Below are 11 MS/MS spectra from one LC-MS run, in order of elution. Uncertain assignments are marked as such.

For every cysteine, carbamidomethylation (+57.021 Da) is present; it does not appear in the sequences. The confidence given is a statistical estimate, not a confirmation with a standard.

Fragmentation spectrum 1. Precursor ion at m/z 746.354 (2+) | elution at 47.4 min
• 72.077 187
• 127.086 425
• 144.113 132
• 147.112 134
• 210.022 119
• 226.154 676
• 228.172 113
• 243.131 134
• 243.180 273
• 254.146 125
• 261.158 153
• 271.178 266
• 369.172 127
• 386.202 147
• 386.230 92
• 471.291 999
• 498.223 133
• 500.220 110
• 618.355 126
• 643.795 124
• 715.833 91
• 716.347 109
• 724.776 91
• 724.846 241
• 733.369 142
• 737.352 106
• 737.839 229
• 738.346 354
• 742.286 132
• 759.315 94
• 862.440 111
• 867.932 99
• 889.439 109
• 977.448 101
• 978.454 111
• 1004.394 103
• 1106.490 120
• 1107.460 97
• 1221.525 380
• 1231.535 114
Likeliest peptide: K(+43.01)VDEDEDFPLNK
P(correct): 0.45
Lower-ranked matches: (+43.01)-KVDEDEDFPLNK 0.40
Source protein: Uncharacterized protein (HFX_2807, I3R8C0); Neutral mass: 1490.693 Da
Fragment ions for the first candidate: y4 471.291; y10 1221.525; precursor-NH3++ M+1 738.346; a2 243.180; b2 271.178; precursor-NH3++ 737.839; y2 261.158; b3 386.202; y1 147.112; b4-NH3 498.223; b6-NH3 742.286; a1 144.113; b3-NH3 369.172; y5 618.355; b2-NH3 254.146; y9 1106.490; b10 1231.535; y7 862.440; y8 M+1 978.454; y6-NH3 716.347; precursor-H2O++ 737.352; b8-NH3 1004.394; y8 977.448; b6 759.315

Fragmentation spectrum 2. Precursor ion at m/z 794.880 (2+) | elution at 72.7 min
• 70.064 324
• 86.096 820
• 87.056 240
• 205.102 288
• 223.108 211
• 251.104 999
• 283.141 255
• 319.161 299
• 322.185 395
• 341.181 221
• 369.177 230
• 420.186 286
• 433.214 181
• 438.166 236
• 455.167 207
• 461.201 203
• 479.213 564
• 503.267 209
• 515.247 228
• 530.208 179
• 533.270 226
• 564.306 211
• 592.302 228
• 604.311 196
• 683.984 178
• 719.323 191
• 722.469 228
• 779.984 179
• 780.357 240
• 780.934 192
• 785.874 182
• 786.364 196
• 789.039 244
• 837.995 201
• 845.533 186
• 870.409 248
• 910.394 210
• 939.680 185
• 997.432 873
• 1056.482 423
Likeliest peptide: not identified
Neutral mass: 1587.745 Da

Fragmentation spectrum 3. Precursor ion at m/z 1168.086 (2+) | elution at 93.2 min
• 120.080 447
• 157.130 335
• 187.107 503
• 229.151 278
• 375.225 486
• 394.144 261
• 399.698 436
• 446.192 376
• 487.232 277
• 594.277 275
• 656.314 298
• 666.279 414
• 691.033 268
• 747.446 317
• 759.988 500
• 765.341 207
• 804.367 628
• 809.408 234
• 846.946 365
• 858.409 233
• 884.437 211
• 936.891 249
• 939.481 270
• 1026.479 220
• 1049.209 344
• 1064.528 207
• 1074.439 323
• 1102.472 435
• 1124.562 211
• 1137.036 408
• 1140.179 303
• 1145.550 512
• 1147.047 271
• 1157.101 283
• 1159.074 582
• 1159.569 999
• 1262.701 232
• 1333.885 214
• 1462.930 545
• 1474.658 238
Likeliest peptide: IQTDADVHGDTISVNLQALFR and a sodium ion in place of a proton (+21.982 Da), position not fixed by the fragments
P(correct): 0.30
Neutral mass: 2334.157 Da
Fragment ions: precursor-NH3++ 1159.569; precursor-H2O++ 1159.074; Imm-F 120.080; b6 666.279; b10 1074.439; y6 747.446; b14 1474.658; y16-NH3++ 884.437; b7 765.341

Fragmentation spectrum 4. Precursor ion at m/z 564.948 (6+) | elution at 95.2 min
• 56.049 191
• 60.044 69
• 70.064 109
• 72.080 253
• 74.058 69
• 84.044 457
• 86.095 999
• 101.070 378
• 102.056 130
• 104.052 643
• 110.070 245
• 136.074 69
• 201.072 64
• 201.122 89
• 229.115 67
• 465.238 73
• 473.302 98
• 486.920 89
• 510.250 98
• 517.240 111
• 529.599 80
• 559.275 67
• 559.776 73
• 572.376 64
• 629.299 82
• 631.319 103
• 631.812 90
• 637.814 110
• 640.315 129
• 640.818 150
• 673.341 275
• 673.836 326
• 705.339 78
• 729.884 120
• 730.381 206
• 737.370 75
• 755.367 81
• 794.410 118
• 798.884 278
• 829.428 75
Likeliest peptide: IDVHYNPGHIQAIQAMSTEPTGDWLVVLNK + a potassium ion in place of a proton (+37.956 Da) (site open)
P(correct): 0.40
Neutral mass: 3383.644 Da
Fragment ions: Imm-L/I 86.095; Imm-M 104.052; Imm-E-H2O 84.044; Imm-Q 101.070; b12++ M+1 673.836; y14++ 798.884; b12++ 673.341; Imm-V 72.080; Imm-H 110.070; b13++ M+1 730.381; y11++ M+1 640.818; y11++ 640.315; b13++ 729.884; b9++ 517.240; b11++ 637.814; Imm-P 70.064; y11-H2O++ 631.319; y4 473.302; y11-NH3++ 631.812; b13+++ 486.920; a2 201.122; b11-NH3++ 629.299; y13++ 755.367; b14+++ 529.599; b15++ 829.428; b4 465.238; Imm-S 60.044; Imm-Y 136.074; y1++ 74.058; b2 229.115; y5 572.376

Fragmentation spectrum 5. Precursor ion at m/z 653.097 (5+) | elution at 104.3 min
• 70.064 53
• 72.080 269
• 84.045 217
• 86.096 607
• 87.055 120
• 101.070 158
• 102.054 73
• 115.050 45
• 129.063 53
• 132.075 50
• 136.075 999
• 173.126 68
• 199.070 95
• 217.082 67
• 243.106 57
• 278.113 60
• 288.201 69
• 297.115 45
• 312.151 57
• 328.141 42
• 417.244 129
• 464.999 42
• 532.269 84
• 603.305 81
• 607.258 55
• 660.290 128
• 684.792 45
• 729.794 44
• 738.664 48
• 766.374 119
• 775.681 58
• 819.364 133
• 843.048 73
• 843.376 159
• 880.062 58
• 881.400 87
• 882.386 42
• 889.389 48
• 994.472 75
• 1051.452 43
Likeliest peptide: ESLYNQANQIAHDEAPWVYLDYADELR + a calcium ion in place of two protons (+37.947 Da) (site open)
P(correct): 0.40
Neutral mass: 3260.449 Da
Fragment ions: Imm-Y 136.075; Imm-L/I 86.096; Imm-V 72.080; Imm-E-H2O 84.045; y21+++ M+1 843.376; Imm-Q 101.070; y20+++ 819.364; y3 417.244; Imm-N 87.055; y6 766.374; b2-H2O 199.070; y7 881.400; y4 532.269; y5 603.305; y8 994.472; a1 102.054; y21+++ 843.048; y2 288.201; b2 217.082; internal YN 278.113; b3-H2O 312.151; internal NQ 243.106; Imm-P 70.064; y18+++ 738.664; y14++ 889.389

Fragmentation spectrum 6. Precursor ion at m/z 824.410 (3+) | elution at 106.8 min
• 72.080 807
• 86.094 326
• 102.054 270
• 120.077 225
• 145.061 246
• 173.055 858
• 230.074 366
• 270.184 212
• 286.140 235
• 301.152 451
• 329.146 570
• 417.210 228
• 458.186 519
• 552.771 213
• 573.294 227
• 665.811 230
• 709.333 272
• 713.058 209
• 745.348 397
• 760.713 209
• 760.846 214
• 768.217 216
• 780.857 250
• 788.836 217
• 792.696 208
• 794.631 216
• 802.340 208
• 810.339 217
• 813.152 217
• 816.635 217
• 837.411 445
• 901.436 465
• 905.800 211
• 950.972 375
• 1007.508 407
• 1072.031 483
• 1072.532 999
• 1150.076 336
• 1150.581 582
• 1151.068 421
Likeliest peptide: (+43.01)-EGVELVELAASLDRDEEGVGQGR
P(correct): 0.40
Neutral mass: 2470.208 Da
Fragment ions: y20++ M+1 1072.532; b1 173.055; Imm-V 72.080; y22++ M+1 1150.581; b3 329.146; b4 458.186; y20++ 1072.031; y17++ 901.436; a3 301.152; y19++ 1007.508; y18++ 950.972; b2 230.074; y22++ 1150.076; Imm-L/I 86.094; y13++ 709.333; Imm-E 102.054; a1 145.061; internal GVE 286.140; y12++ 665.811

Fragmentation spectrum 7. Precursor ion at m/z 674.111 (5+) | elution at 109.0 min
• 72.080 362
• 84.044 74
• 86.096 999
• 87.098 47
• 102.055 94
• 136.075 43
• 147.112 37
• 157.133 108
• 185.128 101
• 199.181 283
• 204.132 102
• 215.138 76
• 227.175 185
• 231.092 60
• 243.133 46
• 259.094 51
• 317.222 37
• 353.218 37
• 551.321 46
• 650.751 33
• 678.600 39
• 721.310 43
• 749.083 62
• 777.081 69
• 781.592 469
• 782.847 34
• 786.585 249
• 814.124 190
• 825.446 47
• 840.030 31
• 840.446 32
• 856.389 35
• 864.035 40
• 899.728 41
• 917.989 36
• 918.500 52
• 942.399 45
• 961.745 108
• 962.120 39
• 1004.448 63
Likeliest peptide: ILEEGEEARDELVAEAEDHIDDAVEYAIGK and a calcium ion in place of two protons (+37.947 Da), position not fixed by the fragments
P(correct): 0.40
Neutral mass: 3365.519 Da
Fragment ions: Imm-L/I 86.096; Imm-V 72.080; a2 199.181; b2 227.175; internal AI-CO 157.133; y2 204.132; internal AI 185.128; Imm-E 102.055; internal LE-CO 215.138; Imm-E-H2O 84.044; y27+++ 1004.448; internal EE 259.094; y5 551.321; internal LE 243.133; y17++ 942.399; Imm-Y 136.075; y1 147.112; y3 317.222; y23+++ 856.389

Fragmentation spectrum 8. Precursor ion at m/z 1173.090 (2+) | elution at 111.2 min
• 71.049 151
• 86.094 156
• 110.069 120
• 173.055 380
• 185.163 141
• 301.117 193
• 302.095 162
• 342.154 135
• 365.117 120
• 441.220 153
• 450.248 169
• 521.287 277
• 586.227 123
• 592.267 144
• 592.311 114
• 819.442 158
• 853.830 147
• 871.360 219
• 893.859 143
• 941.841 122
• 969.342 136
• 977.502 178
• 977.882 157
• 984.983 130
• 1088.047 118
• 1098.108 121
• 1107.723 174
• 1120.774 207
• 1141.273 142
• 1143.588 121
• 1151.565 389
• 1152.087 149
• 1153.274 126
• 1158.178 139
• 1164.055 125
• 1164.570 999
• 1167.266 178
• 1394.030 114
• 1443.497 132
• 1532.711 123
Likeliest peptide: (+43.01)-EEFHGVEVQSLLDNIAAFQR
P(correct): 0.40
Neutral mass: 2344.165 Da
Fragment ions: precursor-NH3++ 1164.570; b1 173.055; y4 521.287; b7 871.360; y3 450.248; b2 302.095; y7 819.442; Imm-L/I 86.094; internal FHG 342.154; precursor-H2O++ 1164.055; b4 586.227; Imm-H 110.069; y5 592.311

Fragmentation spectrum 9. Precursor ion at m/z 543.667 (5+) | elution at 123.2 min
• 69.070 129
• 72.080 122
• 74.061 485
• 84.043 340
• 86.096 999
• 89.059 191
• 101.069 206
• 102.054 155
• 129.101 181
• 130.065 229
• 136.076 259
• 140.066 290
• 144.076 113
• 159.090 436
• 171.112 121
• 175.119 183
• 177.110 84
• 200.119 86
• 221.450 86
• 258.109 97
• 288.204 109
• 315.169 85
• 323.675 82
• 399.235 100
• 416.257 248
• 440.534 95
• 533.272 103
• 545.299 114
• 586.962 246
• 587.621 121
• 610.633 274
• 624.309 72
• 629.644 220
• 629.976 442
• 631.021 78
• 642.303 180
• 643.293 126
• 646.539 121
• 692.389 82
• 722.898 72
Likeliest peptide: IGVQEDWGAYIEDLKAEITEQLR with a calcium ion in place of two protons (+37.947 Da); the site is not settled
P(correct): 0.40
Neutral mass: 2713.299 Da
Fragment ions: Imm-L/I 86.096; Imm-T 74.061; y16+++ M+1 629.976; Imm-W 159.090; Imm-E-H2O 84.043; y15+++ 610.633; Imm-Y 136.076; y3 416.257; y14+++ 586.962; y16+++ 629.644; Imm-Q 101.069; y1 175.119; b6 642.303; Imm-E 102.054; Imm-V 72.080; b2 171.112; y4 545.299; y2 288.204; y3-NH3 399.235; internal QE 258.109; y3-NH3++ 200.119; y5-NH3++ 315.169; y5++ 323.675; b6-H2O 624.309

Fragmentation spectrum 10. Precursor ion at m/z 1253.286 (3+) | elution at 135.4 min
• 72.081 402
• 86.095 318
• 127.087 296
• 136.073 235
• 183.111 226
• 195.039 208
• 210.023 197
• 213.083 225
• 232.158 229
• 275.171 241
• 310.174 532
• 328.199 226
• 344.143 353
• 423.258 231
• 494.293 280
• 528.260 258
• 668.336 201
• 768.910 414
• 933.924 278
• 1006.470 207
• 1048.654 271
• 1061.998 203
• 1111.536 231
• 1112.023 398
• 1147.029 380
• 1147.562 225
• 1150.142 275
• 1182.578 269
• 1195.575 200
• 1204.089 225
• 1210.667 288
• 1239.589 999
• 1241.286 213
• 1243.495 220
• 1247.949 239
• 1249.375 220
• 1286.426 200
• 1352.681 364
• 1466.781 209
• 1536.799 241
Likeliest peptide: ALDEVN(+0.98)DGFEELKEYIAGQVALIGTNDNPFALYK
P(correct): 0.65
Lower-ranked matches: ALDEVNDGFEELKEYIAGQ(+0.98)VALIGTNDNPFALYK 0.10
Neutral mass: 3756.836 Da
Fragment ions for the first candidate: y11 1239.589; y2 310.174; y14++ 768.910; Imm-V 72.081; b21++ 1147.029; y12 1352.681; internal DEV 344.143; Imm-L/I 86.095; y4 494.293; b16++ 933.924; y10 1182.578; b5 528.260; y14 1536.799; Imm-Y 136.073; y3 423.258; b20++ 1111.536; b19++ 1061.998; y12-NH3++ 668.336

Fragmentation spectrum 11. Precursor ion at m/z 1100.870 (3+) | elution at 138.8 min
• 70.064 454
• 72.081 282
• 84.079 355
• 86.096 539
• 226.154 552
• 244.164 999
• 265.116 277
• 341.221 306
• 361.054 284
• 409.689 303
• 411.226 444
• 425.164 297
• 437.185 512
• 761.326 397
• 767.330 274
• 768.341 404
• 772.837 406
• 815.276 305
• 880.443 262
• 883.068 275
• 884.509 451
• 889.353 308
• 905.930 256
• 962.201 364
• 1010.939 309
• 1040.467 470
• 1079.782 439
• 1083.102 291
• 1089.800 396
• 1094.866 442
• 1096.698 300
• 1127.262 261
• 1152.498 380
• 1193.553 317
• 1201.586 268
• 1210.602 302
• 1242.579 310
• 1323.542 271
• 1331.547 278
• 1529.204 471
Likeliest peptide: VTEDSHVLDEGEEVSEELANVLVELGIEPK + a sodium ion in place of a proton (+21.982 Da) (site open)
P(correct): 0.40
Neutral mass: 3299.588 Da
Fragment ions: y2 244.164; y2-H2O 226.154; Imm-L/I 86.096; b28++ 1529.204; Imm-P 70.064; y8 884.509; precursor-H2O+++ 1094.866; b7 768.341; b21++ 1152.498; Imm-K-NH3 84.079; b16++ 889.353; y22++ 1210.602; Imm-V 72.081; y22-H2O++ 1201.586

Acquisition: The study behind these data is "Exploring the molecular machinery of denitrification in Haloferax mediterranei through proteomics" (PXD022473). Taxonomy: Haloferax mediterranei ATCC 33500. The study characterises the membrane proteome of the haloarchaeon Haloferax mediterranei grown anaerobically with nitrate (denitrifying conditions). Membranes were solubilised with Triton X-100 into micelles, which were enriched for denitrification enzymes by two anion-exchange chromatography steps, and the crude extract and eluates were analysed by LC-MS/MS. Recorded for this sample: strain: R-4 (ATCC 33500); material: membrane fraction (detergent micelles); genotype: wild type; treatment: anaerobic with 50 mM nitrate (denitrifying); time: 6 days anaerobic incubation; medium: 20% salt water with 0.5% yeast extract; extract: Triton X-100 solubilised membrane proteins; method: reversed-phase peptide LC, positive ESI QTOF, Auto MS/MS. Digestion of the proteins employed trypsin. Fragmentation was carried out by CID.